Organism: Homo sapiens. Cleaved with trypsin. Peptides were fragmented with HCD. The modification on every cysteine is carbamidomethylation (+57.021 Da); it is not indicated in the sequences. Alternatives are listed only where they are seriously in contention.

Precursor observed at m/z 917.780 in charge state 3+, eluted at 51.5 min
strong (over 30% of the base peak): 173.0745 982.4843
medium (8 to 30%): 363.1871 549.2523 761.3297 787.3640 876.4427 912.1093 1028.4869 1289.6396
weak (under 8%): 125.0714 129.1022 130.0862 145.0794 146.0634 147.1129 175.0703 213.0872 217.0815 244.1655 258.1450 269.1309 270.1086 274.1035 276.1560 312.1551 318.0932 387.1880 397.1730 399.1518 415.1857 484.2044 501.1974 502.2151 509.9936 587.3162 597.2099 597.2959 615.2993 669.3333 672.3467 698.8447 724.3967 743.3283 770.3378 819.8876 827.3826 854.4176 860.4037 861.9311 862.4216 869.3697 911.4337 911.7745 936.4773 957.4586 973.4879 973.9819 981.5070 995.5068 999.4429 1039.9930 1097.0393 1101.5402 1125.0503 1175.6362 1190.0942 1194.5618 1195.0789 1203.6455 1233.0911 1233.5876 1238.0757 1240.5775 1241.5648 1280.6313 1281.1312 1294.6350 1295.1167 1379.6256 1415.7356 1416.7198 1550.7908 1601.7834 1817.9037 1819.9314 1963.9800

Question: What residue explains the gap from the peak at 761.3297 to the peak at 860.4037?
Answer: Gap 99.0740: valine (V), residue mass 99.0684.

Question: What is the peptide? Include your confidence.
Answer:
1. [Acetyl]-MISEGLDPDLLERPDAPVPDGESEK: fairly confident, 90%

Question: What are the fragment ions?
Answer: {"129.1022": "y1-H2O+", "130.0862": "y1-NH3+", "146.0634": "a1+", "147.1129": "y1+", "213.0872": "int. DP", "217.0815": "int. SE", "258.1450": "y2-H2O+", "269.1309": "b2-H2O+", "270.1086": "int. PDG", "274.1035": "int. SEG", "276.1560": "y2+", "312.1551": "int. VPD", "363.1871": "y3+", "387.1880": "int. ISEG", "399.1518": "int. PDGE", "415.1857": "int. EGLD", "549.2523": "y5+", "698.8447": "y13++", "724.3967": "int. PDLLER", "743.3283": "y7-H2O+", "761.3297": "y7+", "770.3378": "b7-H2O+", "819.8876": "y15++", "860.4037": "y8+", "862.4216": "b15++", "876.4427": "y16++", "911.7745": "precursor-H2O+++", "912.1093": "precursor-NH3+++", "957.4586": "y9+", "973.4879": "y18-H2O++", "973.9819": "y18-NH3++", "982.4843": "y18++", "1028.4869": "y10+", "1039.9930": "y19++", "1125.0503": "y21++", "1195.0789": "b22++", "1233.0911": "y23++", "1233.5876": "y23++ isotope", "1240.5775": "y12+", "1280.6313": "y24-H2O++", "1281.1312": "y24-NH3++", "1289.6396": "y24++", "1379.6256": "y13-NH3+", "1963.9800": "y18+"}

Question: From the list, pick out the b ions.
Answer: b15 and b22.